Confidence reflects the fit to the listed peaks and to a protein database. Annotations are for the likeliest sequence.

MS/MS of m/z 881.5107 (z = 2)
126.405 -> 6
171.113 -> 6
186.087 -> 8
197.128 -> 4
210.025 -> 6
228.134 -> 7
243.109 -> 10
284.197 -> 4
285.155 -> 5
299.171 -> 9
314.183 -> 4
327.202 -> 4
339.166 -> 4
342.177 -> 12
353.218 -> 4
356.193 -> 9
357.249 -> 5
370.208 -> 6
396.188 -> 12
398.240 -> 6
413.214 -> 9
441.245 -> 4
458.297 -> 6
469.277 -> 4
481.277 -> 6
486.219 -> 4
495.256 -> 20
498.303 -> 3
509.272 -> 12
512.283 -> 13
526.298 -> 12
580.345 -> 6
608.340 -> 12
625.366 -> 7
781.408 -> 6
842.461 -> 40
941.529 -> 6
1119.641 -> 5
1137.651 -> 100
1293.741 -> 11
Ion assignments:
1137.65 → y11
842.46 → y8
342.18 → internal-NAGV
608.34 → b7-NH3
509.27 → b6-NH3
526.30 → b6
1293.74 → y13
243.11 → internal-NAG
299.17 → internal-AIN
356.19 → internal-INAG
186.09 → internal-NA
625.37 → b7
228.13 → internal-IN
458.30 → y4
370.21 → internal-AINA
941.53 → y9
398.24 → b4
171.11 → b2
357.25 → y3
1119.64 → y11-H2O
469.28 → b5
197.13 → internal-VP
486.22 → internal-PGTET
353.22 → internal-GVPV
284.20 → b3
498.30 → a6
First choice: VAINAGVPVVPGTETPIK (0.99)
PTMs: none
Chemical formula: C80H136N20O24
Precursor error: +1.8 ppm
Intensity explained: 75%
Cleavages seen: 10 of 17
From protein: pyruvate carboxylase (PLOB_00045489, A0ABN8N617)
Protein positions: 217-234

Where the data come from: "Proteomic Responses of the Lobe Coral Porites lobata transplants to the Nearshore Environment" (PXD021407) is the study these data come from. Sample organism: Porites lobata. Recorded for this sample: material: coral fragment; extract: host S9 post-mitochondrial protein fraction, tryptic digest. The digestion used trypsin. Spectra were recorded on Q Exactive using HCD fragmentation.